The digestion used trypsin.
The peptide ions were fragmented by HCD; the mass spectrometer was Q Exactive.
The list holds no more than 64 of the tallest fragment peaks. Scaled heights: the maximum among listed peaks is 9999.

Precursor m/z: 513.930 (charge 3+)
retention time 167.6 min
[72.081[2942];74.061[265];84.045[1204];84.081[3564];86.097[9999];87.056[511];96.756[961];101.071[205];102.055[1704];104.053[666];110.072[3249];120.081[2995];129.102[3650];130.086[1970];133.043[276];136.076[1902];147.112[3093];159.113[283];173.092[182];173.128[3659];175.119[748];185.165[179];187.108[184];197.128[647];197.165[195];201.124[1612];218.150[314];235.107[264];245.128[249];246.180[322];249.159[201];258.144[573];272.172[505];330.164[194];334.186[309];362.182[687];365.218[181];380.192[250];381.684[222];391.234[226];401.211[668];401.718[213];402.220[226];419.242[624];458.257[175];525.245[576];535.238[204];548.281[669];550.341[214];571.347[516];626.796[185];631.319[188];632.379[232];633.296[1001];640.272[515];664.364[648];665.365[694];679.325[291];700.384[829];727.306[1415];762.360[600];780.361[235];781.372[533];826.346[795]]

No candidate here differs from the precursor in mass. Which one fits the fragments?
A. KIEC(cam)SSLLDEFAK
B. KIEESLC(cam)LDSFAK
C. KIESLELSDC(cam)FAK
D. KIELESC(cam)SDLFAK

C - KIESLELSDC(cam)FAK. The counts of b and y ions that match are 4 for A, 5 for B, 10 for C and 5 for D.

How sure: 99%
What each peak is:
- 74.06: y_1(2+)
- 84.05: immonium E-H2O
- 84.08: immonium K-NH3
- 86.10: immonium L/I
- 102.06: immonium E
- 120.08: immonium F
- 129.10: y_1-H2O
- 130.09: y_1-NH3
- 133.04: immonium C(cam)
- 147.11: y_1
- 201.12: y_2-NH3
- 218.15: y_2
- 330.16: int(IES)
- 365.22: y_3
- 458.26: b_4
- 525.25: y_4
- 571.35: b_5
- 640.27: y_5
- 700.38: b_6
- 727.31: y_6